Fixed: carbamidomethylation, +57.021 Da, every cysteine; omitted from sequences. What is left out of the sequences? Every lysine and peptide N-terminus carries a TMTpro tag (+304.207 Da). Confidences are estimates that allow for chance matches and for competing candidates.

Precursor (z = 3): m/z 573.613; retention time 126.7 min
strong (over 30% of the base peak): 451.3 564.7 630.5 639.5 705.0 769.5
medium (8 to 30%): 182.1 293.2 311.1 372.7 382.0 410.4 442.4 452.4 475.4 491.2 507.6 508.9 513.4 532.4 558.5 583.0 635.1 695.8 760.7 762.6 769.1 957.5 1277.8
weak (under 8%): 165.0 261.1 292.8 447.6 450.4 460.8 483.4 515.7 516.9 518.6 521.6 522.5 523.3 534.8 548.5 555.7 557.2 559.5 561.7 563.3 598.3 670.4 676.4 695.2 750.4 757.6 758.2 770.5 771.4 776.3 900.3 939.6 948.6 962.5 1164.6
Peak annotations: 182.1 (y1 +Y); 311.1 (y2 +E); 900.3 (y7); 957.5 (y8 +G); 475.4 (b2 +GI); 762.6 (b4 +TW); 382.0 (b4(2+)); 410.4 (b5(2+) +G); 948.6 (b6 +E); 532.4 (b7(2+) +D); 1164.6 (b8 +T); 583.0 (b8(2+)); 1277.8 (b9 +L); 639.5 (b9(2+)); 705.0 (b10(2+) +M); 769.5 (b11(2+) +E); 293.2 (y2-H2O); 939.6 (y8-H2O); 630.5 (b9-H2O(2+)); 695.8 (b10-H2O(2+)); 760.7 (b11-H2O(2+)); 548.5 (a3)
Peptide call: GITWGEDTLMEY
Conf.: high
Molecular formula: C71[13C]7H116N14[15N]2O25S; Monoisotopic mass: 1717.8194 Da; Cleavages seen: 9 of 11; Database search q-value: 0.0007; Protein match: Cytochrome c, somatic (Cycs, P62897); Protein positions: 57-68; Taxon: Mus musculus; Measured neutral mass: 1717.817 Da; Peptide ends: one end was not made by the enzyme; Stretches of unproven order: G1-I2, T3-W4

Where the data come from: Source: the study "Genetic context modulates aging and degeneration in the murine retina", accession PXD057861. Sampled organism(s): Mus musculus. Sample conditions: material: retina; mixed conditions: nine mouse strains at 4, 12 and 18 months, both sexes, plus pooled carrier channel. Digestion protease: trypsin. The spectra come from Orbitrap Eclipse, and fragmentation was by CID. Fragments were measured at unit resolution, so match them within 0.5 m/z.